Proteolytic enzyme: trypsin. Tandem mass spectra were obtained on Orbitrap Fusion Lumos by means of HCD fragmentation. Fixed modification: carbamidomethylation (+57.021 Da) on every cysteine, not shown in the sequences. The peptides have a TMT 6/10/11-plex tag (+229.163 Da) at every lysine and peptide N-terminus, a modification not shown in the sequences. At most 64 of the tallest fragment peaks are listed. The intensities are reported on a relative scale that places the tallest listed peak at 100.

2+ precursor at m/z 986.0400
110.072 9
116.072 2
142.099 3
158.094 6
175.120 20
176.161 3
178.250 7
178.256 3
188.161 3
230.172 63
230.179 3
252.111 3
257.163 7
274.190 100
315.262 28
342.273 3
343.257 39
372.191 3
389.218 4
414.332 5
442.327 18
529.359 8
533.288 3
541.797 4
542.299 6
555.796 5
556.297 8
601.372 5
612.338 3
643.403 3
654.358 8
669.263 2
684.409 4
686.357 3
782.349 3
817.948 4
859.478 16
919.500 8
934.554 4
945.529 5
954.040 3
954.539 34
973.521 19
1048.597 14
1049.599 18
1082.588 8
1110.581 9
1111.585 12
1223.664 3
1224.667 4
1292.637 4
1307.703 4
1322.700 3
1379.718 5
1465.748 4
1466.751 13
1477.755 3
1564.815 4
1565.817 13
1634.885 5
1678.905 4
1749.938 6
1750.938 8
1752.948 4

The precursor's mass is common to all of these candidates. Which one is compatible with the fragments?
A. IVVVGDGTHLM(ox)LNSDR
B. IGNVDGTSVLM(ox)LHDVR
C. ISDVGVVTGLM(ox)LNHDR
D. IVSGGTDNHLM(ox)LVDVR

Option: D; peptide: IVSGGTDNHLM(ox)LVDVR.

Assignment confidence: 99%
Annotated peaks:
- imm. H, 110.072
- y1-17, 158.094
- y1, 175.120
- tag ion, 230.172
- NH internal, 252.111
- y2-17, 257.163
- y2, 274.190
- a1, 315.262
- b1, 343.257
- y3-17, 372.191
- y3, 389.218
- a2, 414.332
- b2, 442.327
- b3, 529.359
- b9^2+, 555.796
- y5, 601.372
- b10^2+, 612.338
- b5, 643.403
- y6-64, 684.409
- b7, 859.478
- y8-64, 934.554
- a8, 945.529
- prec-64^2+, 954.040
- b8, 973.521
- y9-64, 1048.597
- y9-64 iso1, 1049.599
- a9, 1082.588
- b9, 1110.581
- b9 iso1, 1111.585
- b10, 1223.664
- b10 iso1, 1224.667
- y14-64, 1465.748
- b12-17, 1466.751
- y15-64, 1564.815